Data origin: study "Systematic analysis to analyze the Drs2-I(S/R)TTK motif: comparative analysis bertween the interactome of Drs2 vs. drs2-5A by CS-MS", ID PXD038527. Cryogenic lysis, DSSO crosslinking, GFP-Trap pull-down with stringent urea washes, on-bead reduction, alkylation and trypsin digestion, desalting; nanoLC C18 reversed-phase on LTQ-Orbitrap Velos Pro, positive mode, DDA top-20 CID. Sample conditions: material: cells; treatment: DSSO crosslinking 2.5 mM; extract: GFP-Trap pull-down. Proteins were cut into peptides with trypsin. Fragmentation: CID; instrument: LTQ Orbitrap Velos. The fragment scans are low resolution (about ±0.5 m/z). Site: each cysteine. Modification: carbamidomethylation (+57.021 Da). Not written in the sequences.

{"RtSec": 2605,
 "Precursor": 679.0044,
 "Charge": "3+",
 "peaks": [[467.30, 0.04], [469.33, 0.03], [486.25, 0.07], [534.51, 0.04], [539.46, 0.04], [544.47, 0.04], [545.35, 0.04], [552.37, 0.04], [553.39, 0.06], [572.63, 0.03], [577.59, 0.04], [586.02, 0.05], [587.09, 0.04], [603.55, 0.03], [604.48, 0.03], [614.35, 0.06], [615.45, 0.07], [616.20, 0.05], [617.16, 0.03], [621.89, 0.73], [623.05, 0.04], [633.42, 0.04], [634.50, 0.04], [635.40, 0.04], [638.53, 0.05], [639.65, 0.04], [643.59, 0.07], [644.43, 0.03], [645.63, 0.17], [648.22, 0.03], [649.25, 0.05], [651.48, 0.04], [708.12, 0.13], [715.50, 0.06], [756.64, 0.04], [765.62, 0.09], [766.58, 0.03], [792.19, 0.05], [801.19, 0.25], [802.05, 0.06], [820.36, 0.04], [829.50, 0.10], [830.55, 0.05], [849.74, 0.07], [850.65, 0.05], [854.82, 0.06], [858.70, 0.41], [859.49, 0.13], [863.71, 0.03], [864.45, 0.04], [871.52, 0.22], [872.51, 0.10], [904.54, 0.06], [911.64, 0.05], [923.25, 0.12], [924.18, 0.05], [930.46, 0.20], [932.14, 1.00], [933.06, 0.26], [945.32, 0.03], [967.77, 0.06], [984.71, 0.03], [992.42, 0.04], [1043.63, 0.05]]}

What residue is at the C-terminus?
K (lysine).

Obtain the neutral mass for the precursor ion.
2033.991 Da [(m/z − 1.00728) × 3].

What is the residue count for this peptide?
Peptide length = 17 residues.

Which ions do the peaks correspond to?
y4 = 552.37, y5 = 715.50, y6 = 829.50, y7 = 930.46, y8 = 1043.63, y11^2 = 708.12, y12^2 = 765.62, y13^2 = 801.19, y14^2 = 858.70, y15^2 = 932.14, y15^3 = 621.89, y16^3 = 645.63, b8 = 864.45, y15-18^2 = 923.25, y6 M+1 = 830.55

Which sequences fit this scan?
TAFDADKDKITNYELYK - 99%

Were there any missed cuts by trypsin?
2, namely after K7 and K9.

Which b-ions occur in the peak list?
b8.